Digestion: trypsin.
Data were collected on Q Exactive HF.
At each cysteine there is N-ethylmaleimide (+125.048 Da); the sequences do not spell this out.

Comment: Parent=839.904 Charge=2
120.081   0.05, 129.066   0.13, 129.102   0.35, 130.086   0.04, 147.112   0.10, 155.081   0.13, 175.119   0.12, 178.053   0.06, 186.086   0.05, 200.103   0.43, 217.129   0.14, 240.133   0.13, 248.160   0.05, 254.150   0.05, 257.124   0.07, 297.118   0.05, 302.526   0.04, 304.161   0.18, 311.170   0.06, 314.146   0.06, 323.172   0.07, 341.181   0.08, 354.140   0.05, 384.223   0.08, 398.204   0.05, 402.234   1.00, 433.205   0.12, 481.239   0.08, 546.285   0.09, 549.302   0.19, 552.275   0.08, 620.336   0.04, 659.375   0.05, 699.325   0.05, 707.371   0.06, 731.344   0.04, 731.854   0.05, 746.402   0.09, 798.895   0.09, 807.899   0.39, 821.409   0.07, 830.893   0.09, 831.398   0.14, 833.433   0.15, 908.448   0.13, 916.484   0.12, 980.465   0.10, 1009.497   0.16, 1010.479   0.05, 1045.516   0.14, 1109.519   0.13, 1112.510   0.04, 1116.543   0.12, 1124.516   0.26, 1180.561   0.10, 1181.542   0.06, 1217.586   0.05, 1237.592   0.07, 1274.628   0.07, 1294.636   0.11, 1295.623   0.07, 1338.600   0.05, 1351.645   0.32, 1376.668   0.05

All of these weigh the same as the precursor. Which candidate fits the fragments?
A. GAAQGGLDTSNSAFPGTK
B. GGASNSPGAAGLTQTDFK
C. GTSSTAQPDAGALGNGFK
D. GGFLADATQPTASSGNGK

GAAQGGLDTSNSAFPGTK, candidate A.

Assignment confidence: secure
Ions assigned: 147.112 y1 +K, 248.160 y2 +T, 402.234 y4 +PG, 549.302 y5 +F, 620.336 y6 +A, 707.371 y7 +S, 821.409 y8 +N, 908.448 y9 +S, 1009.497 y10 +T, 1124.516 y11 +D, 1237.592 y12 +L, 1294.636 y13 +G, 1351.645 y14 +G, 129.066 b2 +GA, 200.103 b3 +A, 129.102 y1-H2O, 130.086 y1-NH3, 384.223 y4-H2O, 731.344 y15-H2O²⁺, 731.854 y15-NH3²⁺, 1112.510 b13-H2O, 830.893 p-H2O²⁺, 831.398 p-NH3²⁺, 155.081 int(PG), 186.086 int(QG), 257.124 int(AQG), 314.146 int(AQGG), 120.081 Imm-F